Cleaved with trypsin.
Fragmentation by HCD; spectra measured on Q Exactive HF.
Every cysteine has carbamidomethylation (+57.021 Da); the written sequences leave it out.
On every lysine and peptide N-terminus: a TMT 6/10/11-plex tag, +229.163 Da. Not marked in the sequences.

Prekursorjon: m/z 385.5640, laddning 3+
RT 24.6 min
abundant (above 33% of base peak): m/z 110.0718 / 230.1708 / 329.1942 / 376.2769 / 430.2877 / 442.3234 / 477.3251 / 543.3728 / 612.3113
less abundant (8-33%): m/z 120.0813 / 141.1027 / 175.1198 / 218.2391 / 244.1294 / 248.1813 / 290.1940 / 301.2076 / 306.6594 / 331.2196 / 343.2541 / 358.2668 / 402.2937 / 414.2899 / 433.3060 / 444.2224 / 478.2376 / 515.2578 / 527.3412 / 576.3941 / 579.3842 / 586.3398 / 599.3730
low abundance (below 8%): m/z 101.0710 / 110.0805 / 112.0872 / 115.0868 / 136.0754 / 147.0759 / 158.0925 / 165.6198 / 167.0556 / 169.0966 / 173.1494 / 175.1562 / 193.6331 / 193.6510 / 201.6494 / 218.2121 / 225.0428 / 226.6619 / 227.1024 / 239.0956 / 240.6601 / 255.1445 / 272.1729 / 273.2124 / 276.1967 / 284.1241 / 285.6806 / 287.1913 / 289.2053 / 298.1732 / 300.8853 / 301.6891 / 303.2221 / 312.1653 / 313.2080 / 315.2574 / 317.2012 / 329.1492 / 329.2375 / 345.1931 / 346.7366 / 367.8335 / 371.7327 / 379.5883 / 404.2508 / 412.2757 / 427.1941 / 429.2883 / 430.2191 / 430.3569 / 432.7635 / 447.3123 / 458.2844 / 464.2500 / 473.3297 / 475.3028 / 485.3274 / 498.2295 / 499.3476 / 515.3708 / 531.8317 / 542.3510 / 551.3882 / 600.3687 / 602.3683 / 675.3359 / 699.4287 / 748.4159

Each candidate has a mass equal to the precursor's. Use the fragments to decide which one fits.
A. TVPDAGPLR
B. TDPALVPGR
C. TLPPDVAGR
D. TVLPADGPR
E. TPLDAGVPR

Candidate D.

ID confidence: secure
Explained peaks:
mz,ion
430.2877,b2
329.1942,y3
230.1708,whole tag
543.3728,b3
612.3113,y6
331.2196,b1
515.2578,y5
444.2224,y4
306.6594,y6 2+
175.1198,y1
402.2937,a2
412.2757,b2-H2O
312.1653,y3-NH3
112.0872,imm(R-NH3)
427.1941,y4-NH3
303.2221,a1
255.1445,y2-NH3
284.1241,PAD internal
158.0925,y1-NH3
272.1729,y2
498.2295,y5-NH3